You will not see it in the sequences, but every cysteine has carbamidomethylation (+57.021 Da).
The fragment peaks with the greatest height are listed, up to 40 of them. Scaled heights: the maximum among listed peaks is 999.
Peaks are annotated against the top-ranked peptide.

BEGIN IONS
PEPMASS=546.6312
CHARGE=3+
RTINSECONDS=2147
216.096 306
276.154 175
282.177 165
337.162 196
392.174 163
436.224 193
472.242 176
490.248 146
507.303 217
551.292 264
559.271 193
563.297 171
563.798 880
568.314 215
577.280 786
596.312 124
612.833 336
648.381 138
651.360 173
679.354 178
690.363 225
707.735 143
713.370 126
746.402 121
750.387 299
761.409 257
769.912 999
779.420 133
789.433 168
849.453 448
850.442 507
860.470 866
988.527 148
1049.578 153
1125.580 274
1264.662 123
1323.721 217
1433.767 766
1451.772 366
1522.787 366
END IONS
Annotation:
769.912: y14++
860.470: y8
577.280: y5
1433.767: y13-H2O
849.453: b8
1451.772: y13
612.833: y11++
216.096: int SQ
1125.580: y10
690.363: y6
1323.721: y12
337.162: int HQA
559.271: y5-H2O
472.242: y4-H2O
276.154: y2
563.297: y10++
789.433: y7
988.527: y9
490.248: y4
Best candidate: VSQVVHQAVLSVDEK
How sure: almost certain, 99%
PTMs: none; Monoisotopic mass: 1636.8784 Da; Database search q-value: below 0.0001; Residues the ladder does not order: V12-D13, E14-K15

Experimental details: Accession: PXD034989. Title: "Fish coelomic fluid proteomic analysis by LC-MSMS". The protein sample was treated with trypsin for digestion. Acquisition instrument: timsTOF Pro.